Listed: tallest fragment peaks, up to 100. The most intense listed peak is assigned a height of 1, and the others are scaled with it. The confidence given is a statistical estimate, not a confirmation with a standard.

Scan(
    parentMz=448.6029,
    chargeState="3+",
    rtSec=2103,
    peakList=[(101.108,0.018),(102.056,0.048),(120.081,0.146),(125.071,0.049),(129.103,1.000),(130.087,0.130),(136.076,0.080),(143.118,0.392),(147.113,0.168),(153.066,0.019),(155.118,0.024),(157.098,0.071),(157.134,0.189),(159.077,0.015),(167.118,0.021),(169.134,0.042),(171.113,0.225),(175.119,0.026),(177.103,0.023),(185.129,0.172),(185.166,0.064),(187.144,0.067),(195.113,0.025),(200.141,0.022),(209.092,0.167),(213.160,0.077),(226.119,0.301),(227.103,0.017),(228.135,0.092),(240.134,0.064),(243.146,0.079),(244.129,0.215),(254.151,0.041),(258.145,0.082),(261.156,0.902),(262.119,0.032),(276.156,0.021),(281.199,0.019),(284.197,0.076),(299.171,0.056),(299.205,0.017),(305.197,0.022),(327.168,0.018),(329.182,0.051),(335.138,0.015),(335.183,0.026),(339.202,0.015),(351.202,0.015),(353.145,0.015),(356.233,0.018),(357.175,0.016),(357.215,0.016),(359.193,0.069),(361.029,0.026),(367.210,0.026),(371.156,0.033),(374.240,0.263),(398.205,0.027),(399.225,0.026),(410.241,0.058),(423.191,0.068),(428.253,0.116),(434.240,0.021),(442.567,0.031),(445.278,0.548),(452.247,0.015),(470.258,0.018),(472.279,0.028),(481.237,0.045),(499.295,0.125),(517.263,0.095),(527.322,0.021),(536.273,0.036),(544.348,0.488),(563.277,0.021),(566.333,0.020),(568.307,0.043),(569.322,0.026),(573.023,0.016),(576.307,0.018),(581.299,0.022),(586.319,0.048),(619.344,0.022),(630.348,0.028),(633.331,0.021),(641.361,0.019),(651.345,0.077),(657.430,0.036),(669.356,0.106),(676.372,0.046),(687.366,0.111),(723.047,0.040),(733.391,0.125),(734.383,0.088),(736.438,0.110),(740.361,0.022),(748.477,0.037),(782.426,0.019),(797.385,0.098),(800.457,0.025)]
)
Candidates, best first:
  GIKEASTIVAINK, probability 99%
Elemental formula: C59H106N16O19
Explained intensity: 70%
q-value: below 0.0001
Residues the ladder does not order: G1-I2
Interpreted peaks: 147.113 -> y1; 261.156 -> y2; 374.240 -> y3; 445.278 -> y4; 544.348 -> y5; 657.430 -> y6; 171.113 -> b2; 299.205 -> b3; 428.253 -> b4; 499.295 -> b5; 586.319 -> b6; 687.366 -> b7; 800.457 -> b8; 129.103 -> y1-18; 130.087 -> y1-17; 243.146 -> y2-18; 244.129 -> y2-17; 356.233 -> y3-18; 357.215 -> y3-17; 527.322 -> y5-17; 281.199 -> b3-18; 410.241 -> b4-18; 568.307 -> b6-18; 669.356 -> b7-18; 335.183 -> b7-18^2; 143.118 -> a2; 157.134 -> AI-28 internal; 159.077 -> AS internal; 185.129 -> AI internal; 185.166 -> IV-28 internal; 200.141 -> IN-28 internal; 213.160 -> IV internal; 228.135 -> IN internal; 240.134 -> KE-18 internal; 258.145 -> KE internal; 284.197 -> IVA internal; 299.171 -> AIN internal; 329.182 -> KEA internal; 101.108 -> immonium K; 102.056 -> immonium E

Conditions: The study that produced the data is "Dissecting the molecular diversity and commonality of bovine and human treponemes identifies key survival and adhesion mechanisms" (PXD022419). Recorded for this sample: material: cell pellet. Proteins were digested with trypsin. Instrument | Q Exactive.